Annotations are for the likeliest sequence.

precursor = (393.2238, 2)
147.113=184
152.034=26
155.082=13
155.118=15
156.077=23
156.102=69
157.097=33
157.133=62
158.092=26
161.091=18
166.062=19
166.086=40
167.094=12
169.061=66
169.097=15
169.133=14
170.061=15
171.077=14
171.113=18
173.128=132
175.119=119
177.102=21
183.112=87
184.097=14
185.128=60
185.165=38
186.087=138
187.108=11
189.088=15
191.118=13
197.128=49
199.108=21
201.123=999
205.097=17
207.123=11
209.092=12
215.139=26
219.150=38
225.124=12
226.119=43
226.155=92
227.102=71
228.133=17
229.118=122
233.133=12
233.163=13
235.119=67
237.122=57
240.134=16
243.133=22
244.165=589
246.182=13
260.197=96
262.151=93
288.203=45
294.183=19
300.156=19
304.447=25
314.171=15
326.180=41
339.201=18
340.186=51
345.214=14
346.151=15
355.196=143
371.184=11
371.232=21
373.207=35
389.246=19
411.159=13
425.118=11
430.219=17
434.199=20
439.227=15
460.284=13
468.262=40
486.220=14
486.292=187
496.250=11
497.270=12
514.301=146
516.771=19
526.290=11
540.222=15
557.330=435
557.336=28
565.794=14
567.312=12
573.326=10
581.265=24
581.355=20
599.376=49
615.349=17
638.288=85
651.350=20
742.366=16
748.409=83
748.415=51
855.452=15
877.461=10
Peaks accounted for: {"y1 +K": 147.113, "y2 +P": 244.165, "y3 +E": 373.207, "y4 +L": 486.292, "y5 +A": 557.330, "b2 +DI": 229.118, "b3 +A": 300.156, "y2-H2O": 226.155, "y3-H2O": 355.196, "a2": 201.123, "internal IA-CO": 157.133, "internal IA": 185.128, "internal EP-CO": 199.108, "internal EP-H2O": 209.092, "internal LE-CO": 215.139, "internal LE-H2O": 225.124, "internal EP": 227.102, "internal LE": 243.133, "internal ALE": 314.171, "internal LEP": 340.186}
Ranked matches:
1. DIALEPK, probability 95%
Chemical formula: C35H60N8O12
Measured neutral mass: 784.433 Da
Residues whose order the peaks leave open: D1-I2

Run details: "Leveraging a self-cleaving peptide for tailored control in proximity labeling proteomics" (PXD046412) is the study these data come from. Biological source: Homo sapiens. For digestion, trypsin was used. Source instrument: Q Exactive HF. Note that fragments of known charge are reported as if singly charged.